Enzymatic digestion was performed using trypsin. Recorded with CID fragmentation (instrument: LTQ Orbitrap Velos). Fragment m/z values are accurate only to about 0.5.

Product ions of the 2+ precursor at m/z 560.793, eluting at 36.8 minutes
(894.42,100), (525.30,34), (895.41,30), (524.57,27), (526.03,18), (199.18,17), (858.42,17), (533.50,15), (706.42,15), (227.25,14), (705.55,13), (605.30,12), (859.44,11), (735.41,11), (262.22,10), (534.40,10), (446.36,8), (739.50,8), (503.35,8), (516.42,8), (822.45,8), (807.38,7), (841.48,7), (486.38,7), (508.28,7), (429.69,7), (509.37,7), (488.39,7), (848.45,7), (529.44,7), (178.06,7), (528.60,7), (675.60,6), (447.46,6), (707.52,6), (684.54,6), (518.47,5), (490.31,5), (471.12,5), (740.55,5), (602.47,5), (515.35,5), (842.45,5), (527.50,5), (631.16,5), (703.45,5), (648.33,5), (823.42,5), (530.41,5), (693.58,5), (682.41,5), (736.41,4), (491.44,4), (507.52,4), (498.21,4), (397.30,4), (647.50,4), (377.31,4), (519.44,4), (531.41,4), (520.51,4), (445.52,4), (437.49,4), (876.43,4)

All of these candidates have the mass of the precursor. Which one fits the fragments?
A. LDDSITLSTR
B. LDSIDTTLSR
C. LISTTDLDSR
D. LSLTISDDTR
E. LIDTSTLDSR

C, namely LISTTDLDSR. b and y ions matched in the spectrum: 1 for A, 4 for B, 12 for C, 3 for D and 9 for E.

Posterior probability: 0.99
Assigned peaks: {"y8": 894.42, "y8 13C": 895.41, "a2": 199.18, "y6": 706.42, "b2": 227.25, "y5": 605.30, "y2": 262.22, "b5": 516.42, "y7": 807.38, "b8-18": 841.48, "y6 13C": 707.52, "y4": 490.31, "b8-18 13C": 842.45, "b4-18": 397.30, "y3": 377.31, "y8-18": 876.43}